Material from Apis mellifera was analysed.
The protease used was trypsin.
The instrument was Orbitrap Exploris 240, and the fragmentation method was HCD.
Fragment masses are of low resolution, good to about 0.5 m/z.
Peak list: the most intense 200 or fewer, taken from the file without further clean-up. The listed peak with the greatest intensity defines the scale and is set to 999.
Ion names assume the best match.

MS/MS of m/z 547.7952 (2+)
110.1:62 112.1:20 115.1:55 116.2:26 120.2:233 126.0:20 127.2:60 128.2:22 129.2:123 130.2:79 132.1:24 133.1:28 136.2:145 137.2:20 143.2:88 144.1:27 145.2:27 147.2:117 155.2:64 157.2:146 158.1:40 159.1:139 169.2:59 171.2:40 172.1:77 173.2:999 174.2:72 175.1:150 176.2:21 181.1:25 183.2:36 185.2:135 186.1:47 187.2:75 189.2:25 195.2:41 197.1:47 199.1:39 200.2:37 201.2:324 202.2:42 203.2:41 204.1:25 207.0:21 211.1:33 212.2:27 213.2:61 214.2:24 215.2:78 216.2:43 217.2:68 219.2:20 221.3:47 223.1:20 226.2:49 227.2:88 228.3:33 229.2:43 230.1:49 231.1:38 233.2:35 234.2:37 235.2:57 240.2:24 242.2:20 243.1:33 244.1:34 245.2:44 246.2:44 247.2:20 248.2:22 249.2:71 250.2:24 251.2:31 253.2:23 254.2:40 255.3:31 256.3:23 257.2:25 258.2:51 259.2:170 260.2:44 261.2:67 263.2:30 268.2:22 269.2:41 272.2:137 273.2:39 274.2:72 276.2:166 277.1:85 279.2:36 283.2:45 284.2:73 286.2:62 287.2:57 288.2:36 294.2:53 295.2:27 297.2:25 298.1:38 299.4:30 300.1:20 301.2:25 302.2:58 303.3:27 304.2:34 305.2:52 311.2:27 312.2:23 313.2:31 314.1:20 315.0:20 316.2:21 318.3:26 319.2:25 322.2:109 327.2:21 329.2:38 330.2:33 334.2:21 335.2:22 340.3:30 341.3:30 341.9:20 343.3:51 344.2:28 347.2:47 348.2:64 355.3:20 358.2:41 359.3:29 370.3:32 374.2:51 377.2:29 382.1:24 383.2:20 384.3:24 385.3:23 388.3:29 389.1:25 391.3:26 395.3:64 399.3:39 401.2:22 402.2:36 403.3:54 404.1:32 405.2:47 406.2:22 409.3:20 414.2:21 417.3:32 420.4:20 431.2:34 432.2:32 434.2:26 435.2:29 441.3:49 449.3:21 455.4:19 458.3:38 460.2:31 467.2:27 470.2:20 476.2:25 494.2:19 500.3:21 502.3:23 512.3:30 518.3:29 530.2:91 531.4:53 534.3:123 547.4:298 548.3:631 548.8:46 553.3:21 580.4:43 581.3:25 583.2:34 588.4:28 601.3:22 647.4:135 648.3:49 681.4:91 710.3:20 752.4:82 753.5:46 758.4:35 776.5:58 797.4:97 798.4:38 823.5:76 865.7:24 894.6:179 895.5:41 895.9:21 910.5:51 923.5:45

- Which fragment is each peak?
  147.2 [y1 +K], 294.2 [y2 +F], 395.3 [y3 +T], 681.4 [y6 +TNA], 752.4 [y7 +A], 823.5 [y8 +A], 894.6 [y9 +A], 201.2 [b2 +SI], 272.2 [b3 +A], 343.3 [b4 +A], 129.2 [y1-H2O], 276.2 [y2-H2O], 183.2 [b2-H2O], 254.2 [b3-H2O], 173.2 [a2], 120.2 [immonium F], 753.5 [y7 isotope], 895.5 [y9 isotope]

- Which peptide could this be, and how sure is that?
  SIAAATNATFK
Confidence: 99%

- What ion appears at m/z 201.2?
  m/z 201.2 is due to b2, that is, the first 2 residues (SI), charge 1+.

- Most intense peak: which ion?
  mz=173.2; ion=a2; description=the first 2 residues (SI), charge 1+, minus CO